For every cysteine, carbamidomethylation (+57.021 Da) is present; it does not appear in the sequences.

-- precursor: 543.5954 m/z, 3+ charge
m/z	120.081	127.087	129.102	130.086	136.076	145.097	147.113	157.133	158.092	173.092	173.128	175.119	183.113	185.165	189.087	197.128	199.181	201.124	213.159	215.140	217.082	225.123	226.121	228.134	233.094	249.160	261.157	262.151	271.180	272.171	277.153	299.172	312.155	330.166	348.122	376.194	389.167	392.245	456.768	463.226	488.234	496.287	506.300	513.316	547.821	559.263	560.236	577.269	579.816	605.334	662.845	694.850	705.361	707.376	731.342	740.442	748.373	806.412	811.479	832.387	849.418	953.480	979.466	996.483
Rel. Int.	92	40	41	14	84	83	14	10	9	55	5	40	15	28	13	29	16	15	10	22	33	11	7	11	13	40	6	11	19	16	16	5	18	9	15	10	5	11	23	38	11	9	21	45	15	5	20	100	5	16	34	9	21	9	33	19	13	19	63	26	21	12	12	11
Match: TAISEMFTK[Carbamyl]NSNSR
Estimated confidence: fairly confident, 90%
Could also be: n/a
Chemical formula: C66H109N21O25S
Theoretical neutral mass: 1627.7624 Da
Intensity explained: 40%
Cleavages seen: 9 of 13
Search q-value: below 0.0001
Protein: Peptidase metallopeptidase domain-containing protein (DPMN_064345, A0A9D4CDF6)
Organism: Dreissena polymorpha
Order not fixed by the main ion series: T1-A2, I3-M6
Peaks accounted for: 120.08 = Imm-F, 145.10 = a2, 158.09 = y1-NH3, 173.09 = b2, 175.12 = y1, 262.15 = y2, 312.16 = int. ISE-H2O, 330.17 = int. ISE, 348.12 = int. SEM, 376.19 = y3, 463.23 = y4, 559.26 = y5-H2O, 577.27 = y5, 731.34 = y6-NH3, 748.37 = y6, 832.39 = y7-NH3, 849.42 = y7, 979.47 = y8-NH3, 996.48 = y8

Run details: The sample comes from Dreissena polymorpha. Digest: trypsin. Acquired on Q Exactive HF.